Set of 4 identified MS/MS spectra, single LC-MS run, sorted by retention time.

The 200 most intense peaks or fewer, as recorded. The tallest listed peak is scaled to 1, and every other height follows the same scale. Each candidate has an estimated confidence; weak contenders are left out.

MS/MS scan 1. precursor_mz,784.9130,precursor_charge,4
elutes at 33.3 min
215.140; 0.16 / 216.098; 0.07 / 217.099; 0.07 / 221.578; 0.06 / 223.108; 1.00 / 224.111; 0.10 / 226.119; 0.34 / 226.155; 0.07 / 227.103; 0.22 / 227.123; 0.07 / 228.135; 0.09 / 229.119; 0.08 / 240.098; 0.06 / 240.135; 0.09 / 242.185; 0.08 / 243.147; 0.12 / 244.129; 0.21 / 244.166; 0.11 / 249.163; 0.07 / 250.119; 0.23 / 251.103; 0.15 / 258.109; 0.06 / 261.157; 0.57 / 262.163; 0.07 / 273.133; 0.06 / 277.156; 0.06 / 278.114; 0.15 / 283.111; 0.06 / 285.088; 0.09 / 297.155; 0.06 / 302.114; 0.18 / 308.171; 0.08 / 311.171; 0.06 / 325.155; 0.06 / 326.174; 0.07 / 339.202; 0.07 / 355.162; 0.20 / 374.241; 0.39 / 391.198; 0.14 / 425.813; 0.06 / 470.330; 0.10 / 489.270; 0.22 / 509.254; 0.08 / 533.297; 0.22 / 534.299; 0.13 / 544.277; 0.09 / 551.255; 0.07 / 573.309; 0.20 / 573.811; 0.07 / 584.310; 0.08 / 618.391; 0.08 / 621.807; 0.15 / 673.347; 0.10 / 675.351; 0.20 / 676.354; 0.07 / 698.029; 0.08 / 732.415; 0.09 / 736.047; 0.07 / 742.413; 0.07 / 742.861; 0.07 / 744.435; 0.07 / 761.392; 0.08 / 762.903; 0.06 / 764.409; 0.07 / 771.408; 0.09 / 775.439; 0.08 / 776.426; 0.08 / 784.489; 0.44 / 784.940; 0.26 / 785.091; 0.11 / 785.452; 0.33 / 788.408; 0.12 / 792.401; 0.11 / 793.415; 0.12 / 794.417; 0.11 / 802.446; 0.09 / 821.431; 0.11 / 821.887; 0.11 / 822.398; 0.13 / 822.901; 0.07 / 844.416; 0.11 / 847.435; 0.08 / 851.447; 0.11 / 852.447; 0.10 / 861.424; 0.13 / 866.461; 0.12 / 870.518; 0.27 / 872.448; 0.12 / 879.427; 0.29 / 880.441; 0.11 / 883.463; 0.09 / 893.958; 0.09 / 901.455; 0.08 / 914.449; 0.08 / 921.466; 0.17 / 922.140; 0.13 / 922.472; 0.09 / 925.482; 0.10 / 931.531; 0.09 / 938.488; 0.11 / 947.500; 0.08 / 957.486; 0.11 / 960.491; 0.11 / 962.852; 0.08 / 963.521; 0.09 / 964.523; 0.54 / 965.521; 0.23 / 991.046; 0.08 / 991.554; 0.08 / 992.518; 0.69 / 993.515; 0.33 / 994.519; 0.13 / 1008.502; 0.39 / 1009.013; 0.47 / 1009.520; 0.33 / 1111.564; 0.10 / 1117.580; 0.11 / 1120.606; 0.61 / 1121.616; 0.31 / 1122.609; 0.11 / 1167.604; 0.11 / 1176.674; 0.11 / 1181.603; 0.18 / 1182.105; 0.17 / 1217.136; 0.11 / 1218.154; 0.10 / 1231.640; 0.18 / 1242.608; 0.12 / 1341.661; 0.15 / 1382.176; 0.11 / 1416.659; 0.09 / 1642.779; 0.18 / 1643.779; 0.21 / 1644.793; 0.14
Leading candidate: SYSGRIQSLKPEQIERLGGMMVWDLNK with an M+1 precursor
Confidence: high, 90%
Theoretical neutral mass: 3134.6005 Da
Interpreted peaks:
261.157 → y2
374.241 → y3
489.270 → y4
675.351 → y5
1008.502 → y17^2
762.903 → y26^4
251.103 → b2
551.255 → b5
792.401 → b7
879.427 → b8
992.518 → b9
1120.606 → b10
1181.603 → b21^2
921.466 → b24^3
243.147 → y2-18
244.129 → y2-17
861.424 → b8-18
223.108 → a2
764.409 → a7
964.523 → a9
228.135 → internal LGG
355.162 → internal PEQ
224.111 → a2 isotope
262.163 → y2 isotope
676.354 → y5 isotope
965.521 → a9 isotope
993.515 → b9 isotope
994.519 → b9 2nd isotope
1009.013 → y17^2 isotope
1009.520 → y17^2 2nd isotope
1121.616 → b10 isotope
1182.105 → b21^2 isotope

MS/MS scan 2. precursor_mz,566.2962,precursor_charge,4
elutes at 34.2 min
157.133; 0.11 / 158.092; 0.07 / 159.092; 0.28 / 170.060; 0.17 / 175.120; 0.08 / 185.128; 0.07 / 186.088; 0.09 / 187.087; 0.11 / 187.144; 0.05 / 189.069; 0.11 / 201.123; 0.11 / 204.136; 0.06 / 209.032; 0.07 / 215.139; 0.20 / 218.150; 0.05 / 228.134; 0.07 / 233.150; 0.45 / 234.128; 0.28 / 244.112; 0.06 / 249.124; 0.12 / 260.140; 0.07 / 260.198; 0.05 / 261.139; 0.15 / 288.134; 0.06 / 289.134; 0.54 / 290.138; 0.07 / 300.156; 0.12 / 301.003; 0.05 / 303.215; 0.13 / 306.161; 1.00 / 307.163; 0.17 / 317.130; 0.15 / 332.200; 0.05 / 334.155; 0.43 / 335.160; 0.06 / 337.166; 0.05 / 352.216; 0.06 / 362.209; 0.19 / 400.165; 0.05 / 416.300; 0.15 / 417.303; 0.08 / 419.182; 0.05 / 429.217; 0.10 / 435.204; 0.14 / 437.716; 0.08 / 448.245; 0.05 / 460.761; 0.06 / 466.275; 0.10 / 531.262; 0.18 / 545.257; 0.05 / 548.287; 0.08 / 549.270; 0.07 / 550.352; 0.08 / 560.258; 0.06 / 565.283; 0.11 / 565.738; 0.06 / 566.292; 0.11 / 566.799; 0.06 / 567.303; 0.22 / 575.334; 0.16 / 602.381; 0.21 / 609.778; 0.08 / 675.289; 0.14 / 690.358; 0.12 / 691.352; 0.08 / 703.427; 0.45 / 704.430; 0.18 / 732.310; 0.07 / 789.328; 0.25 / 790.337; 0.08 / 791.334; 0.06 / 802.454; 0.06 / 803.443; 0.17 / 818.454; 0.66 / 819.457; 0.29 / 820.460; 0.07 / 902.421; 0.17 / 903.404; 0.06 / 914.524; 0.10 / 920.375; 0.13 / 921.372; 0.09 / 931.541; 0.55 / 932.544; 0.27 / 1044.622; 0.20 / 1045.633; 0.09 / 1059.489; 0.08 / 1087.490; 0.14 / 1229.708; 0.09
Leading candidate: MGNTRMN[Deamidated]GGINALLDTWIRK
Confidence: high, 85%
Could also be: MGN[Deamidated]TRMNGGINALLDTWIRK, very low, 5%
Theoretical neutral mass: 2261.1409 Da
Precursor mass error: +6.5 ppm
Interpreted peaks for the first candidate:
303.215 → y2
416.300 → y3
602.381 → y4
703.427 → y5
352.216 → y5^2
818.454 → y6
931.541 → y7
466.275 → y7^2
1044.622 → y8
1229.708 → y10
189.069 → b2
560.258 → b5
920.375 → b9
609.778 → b12^2
914.524 → y7-17
566.292 → precursor^4
228.134 → internal GGI
159.092 → immonium W
417.303 → y3 isotope
704.430 → y5 isotope
819.457 → y6 isotope
820.460 → y6 2nd isotope
921.372 → b9 isotope
932.544 → y7 isotope
1045.633 → y8 isotope

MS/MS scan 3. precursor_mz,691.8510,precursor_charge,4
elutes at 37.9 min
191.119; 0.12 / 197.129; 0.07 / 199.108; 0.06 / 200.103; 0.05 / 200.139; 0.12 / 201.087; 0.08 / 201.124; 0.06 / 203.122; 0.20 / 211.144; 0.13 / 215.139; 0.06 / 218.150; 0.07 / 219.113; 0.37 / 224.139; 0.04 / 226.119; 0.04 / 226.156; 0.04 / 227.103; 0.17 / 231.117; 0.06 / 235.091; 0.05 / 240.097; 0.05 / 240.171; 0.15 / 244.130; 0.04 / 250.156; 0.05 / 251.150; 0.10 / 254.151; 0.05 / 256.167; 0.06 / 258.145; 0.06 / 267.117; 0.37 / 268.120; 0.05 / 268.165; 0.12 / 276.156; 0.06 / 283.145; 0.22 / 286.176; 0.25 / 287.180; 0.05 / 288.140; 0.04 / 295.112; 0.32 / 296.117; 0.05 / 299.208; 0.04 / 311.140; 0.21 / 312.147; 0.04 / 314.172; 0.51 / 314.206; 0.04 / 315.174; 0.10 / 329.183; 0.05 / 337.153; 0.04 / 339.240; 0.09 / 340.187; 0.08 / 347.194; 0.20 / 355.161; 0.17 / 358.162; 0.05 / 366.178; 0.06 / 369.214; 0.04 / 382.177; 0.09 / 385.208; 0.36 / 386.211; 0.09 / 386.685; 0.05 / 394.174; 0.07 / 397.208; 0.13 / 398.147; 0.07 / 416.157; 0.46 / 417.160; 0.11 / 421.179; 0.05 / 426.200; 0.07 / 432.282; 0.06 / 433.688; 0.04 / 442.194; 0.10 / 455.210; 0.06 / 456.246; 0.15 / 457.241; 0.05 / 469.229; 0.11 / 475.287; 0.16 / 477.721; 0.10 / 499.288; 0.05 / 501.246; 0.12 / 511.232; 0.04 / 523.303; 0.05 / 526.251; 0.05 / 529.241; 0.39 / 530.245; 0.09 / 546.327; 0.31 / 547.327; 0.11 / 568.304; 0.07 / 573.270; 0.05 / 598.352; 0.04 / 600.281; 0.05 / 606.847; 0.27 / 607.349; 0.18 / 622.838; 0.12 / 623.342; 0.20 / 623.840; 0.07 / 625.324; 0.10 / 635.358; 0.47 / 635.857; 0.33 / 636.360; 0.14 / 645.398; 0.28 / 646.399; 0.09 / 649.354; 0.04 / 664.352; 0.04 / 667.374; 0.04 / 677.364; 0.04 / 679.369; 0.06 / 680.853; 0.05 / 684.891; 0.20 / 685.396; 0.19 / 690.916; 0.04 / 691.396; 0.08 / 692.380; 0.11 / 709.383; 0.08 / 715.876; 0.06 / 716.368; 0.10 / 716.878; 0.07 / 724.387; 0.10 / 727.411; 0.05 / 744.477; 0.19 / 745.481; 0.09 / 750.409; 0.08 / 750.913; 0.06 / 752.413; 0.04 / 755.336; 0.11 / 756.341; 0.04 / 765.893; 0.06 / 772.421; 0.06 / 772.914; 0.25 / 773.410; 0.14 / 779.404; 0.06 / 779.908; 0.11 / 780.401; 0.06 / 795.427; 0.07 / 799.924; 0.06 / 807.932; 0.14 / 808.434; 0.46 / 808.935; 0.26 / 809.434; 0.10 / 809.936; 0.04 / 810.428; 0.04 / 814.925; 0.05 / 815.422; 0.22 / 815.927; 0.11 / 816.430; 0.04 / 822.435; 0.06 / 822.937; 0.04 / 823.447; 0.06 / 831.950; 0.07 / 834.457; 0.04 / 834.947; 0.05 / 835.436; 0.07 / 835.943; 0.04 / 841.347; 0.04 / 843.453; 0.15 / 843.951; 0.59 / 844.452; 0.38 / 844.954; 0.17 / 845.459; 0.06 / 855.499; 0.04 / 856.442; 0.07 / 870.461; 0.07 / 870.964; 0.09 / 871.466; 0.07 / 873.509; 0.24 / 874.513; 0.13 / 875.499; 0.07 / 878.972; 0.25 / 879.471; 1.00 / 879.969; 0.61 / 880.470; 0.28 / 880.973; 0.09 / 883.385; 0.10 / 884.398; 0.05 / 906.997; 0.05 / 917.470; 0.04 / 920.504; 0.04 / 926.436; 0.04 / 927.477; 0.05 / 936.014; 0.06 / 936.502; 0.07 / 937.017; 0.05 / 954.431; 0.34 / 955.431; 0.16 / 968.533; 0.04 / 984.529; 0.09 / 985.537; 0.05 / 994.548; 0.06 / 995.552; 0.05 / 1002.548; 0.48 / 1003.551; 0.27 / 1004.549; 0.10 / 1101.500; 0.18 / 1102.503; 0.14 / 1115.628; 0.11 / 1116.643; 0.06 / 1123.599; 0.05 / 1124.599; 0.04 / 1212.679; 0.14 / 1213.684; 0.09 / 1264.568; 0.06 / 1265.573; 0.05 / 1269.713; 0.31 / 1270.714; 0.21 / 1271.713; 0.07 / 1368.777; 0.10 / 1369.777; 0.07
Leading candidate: YDHLPEQAFYMVGPIEEVVAKAEK with an M+1 precursor
Confidence: very high, 99%
Theoretical neutral mass: 2762.3626 Da
Protein: ATP synthase subunit beta (atpD, A0A0K2G7Z8)
Residues: 452-475
Interpreted peaks:
276.156 → y2
347.194 → y3
475.287 → y4
546.327 → y5
645.398 → y6
873.509 → y8
1002.548 → y9
1115.628 → y10
1212.679 → y11
606.847 → y11^2
1269.713 → y12
635.358 → y12^2
1368.777 → y13
684.891 → y13^2
750.409 → y14^2
831.950 → y15^2
416.157 → b3
529.241 → b4
755.336 → b6
883.385 → b7
954.431 → b8
477.721 → b8^2
1101.500 → b9
1264.568 → b10
258.145 → y2-18
329.183 → y3-18
855.499 → y8-18
984.529 → y9-18
398.147 → b3-18
511.232 → b4-18
433.688 → b7-17^2
501.246 → a4
926.436 → a8
254.151 → internal VGP
268.165 → internal GPI
288.140 → internal MVG
299.208 → internal VAK
337.153 → internal PEQ-18
340.187 → internal LPE
355.161 → internal PEQ
358.162 → internal EEV
366.178 → internal DHL
382.177 → internal AFY
397.208 → internal GPIE
426.200 → internal PEQA
469.229 → internal PIEE
573.270 → internal PEQAF
417.160 → b3 isotope
530.245 → b4 isotope
547.327 → y5 isotope
607.349 → y11^2 isotope
635.857 → y12^2 isotope
636.360 → y12^2 2nd isotope
646.399 → y6 isotope
685.396 → y13^2 isotope
750.913 → y14^2 isotope
756.341 → b6 isotope
874.513 → y8 isotope
955.431 → b8 isotope
985.537 → y9-18 isotope
1003.551 → y9 isotope
1004.549 → y9 2nd isotope
1102.503 → b9 isotope
1213.684 → y11 isotope
1265.573 → b10 isotope
1270.714 → y12 isotope
1271.713 → y12 2nd isotope
1369.777 → y13 isotope

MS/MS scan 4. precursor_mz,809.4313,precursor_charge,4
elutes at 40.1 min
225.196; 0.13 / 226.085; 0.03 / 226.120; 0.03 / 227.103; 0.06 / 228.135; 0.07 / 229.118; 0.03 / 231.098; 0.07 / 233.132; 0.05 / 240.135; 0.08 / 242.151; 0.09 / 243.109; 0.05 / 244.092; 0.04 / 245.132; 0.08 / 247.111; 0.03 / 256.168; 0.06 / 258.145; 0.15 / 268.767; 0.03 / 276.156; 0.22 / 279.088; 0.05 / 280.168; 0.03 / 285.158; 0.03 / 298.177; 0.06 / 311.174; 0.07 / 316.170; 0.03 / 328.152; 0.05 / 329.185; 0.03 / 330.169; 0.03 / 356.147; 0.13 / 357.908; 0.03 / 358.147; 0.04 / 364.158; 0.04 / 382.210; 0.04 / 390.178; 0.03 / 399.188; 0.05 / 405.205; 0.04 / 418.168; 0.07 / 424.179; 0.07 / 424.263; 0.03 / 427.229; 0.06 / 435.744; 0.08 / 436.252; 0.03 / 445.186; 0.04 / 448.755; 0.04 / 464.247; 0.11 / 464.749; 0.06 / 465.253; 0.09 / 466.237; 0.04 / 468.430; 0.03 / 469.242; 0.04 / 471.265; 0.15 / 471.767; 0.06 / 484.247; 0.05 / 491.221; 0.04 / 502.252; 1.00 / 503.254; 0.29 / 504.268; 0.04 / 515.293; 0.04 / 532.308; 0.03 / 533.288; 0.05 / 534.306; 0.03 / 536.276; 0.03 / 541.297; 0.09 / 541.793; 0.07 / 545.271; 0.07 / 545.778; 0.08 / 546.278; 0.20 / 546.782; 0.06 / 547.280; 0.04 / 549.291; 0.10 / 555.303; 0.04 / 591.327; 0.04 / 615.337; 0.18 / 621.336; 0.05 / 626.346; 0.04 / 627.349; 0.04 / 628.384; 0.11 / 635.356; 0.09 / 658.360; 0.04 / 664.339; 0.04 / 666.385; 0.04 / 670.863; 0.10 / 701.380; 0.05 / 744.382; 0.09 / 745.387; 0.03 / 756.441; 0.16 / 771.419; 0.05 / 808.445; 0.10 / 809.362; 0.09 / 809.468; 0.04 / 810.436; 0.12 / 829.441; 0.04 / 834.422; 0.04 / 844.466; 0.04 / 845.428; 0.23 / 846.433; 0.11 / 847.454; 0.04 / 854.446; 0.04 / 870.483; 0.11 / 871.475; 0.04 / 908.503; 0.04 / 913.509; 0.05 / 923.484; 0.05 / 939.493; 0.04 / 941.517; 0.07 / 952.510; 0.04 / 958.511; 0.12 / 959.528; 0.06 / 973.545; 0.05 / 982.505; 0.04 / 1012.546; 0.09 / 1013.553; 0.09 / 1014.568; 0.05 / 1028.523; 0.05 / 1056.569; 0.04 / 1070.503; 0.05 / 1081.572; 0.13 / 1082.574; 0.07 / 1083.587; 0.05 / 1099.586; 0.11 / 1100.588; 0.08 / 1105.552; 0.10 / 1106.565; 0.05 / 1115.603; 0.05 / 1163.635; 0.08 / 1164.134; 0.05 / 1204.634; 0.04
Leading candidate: VSRTALQNAASVAALMLTTEVM[Oxidation]ITEIPEEK with an M+2 precursor
Confidence: high, 95%
Theoretical neutral mass: 3231.6731 Da
Protein: Chaperonin GroEL (groEL, A0A0K2G9S5)
Residues: 498-527
Interpreted peaks:
276.156 → y2
405.205 → y3
502.252 → y4
615.337 → y5
744.382 → y6
845.428 → y7
958.511 → y8
1105.552 → y9
1204.634 → y10
982.505 → y17^2
515.293 → b5
258.145 → b5^2
628.384 → b6
756.441 → b7
870.483 → b8
435.744 → b8^2
941.517 → b9
471.265 → b9^2
1012.546 → b10
1099.586 → b11
635.356 → b13^2
670.863 → b14^2
484.247 → y4-18
427.229 → b4-17
1081.572 → b11-18
541.297 → b11-18^2
591.327 → b12-17^2
626.346 → b13-18^2
227.103 → internal PE
229.118 → internal EV
231.098 → internal TE
242.151 → internal LQ
243.109 → internal QN
245.132 → internal LM
247.111 → internal VM[Oxidation]
256.168 → internal AAL
316.170 → internal ALM
329.185 → internal AASV
330.169 → internal TEV
356.147 → internal PEE
491.221 → internal M[Oxidation]ITE
471.767 → b9^2 isotope
503.254 → y4 isotope
745.387 → y6 isotope
846.433 → y7 isotope
1013.553 → b10 isotope
1082.574 → b11-18 isotope
1100.588 → b11 isotope
1106.565 → y9 isotope

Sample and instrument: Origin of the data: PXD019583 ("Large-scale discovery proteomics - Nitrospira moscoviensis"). Species sampled: Nitrospira moscoviensis. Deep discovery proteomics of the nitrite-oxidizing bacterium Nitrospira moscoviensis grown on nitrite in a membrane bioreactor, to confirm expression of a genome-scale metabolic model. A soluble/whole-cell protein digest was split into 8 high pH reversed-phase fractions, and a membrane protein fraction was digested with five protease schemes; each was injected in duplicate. The sample: strain: M-1; genome: NZ_CP011801.1; material: cells; medium: NOB mineral salts medium with nitrite; setting: membrane bioreactor, steady state; extract: membrane protein fraction (DDM solubilised). Protein cleavage by trypsin. The mass spectrometer was Q Exactive.